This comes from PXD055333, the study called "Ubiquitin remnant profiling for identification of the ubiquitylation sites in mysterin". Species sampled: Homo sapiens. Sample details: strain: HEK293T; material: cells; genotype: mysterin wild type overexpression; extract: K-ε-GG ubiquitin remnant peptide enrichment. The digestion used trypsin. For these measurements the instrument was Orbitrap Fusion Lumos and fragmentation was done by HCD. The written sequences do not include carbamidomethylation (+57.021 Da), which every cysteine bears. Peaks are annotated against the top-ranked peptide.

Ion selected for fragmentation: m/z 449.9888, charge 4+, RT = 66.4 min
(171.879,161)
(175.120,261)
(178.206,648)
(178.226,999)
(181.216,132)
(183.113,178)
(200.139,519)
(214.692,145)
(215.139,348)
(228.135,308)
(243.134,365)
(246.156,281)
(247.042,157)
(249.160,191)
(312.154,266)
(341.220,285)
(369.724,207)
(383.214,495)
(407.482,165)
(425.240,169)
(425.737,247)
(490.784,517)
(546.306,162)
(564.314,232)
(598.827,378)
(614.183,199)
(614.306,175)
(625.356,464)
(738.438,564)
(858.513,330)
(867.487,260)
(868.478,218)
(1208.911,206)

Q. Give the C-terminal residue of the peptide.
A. Arginine (R).

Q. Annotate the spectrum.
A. 175.120 (y1), 200.139 (a2), 215.139 (internal IE-CO), 228.135 (b2), 243.134 (internal IE), 246.156 (y2), 341.220 (b3), 369.724 (y5++), 383.214 (y3), 425.240 (y6-H2O++), 425.737 (y6-NH3++), 490.784 (y7++), 546.306 (y8-H2O++), 598.827 (y9++), 625.356 (y4), 738.438 (y5), 867.487 (y6)

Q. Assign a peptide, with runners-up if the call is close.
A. NLIEMSELEIK[+114.0429]HAR
Posterior probability: 0.99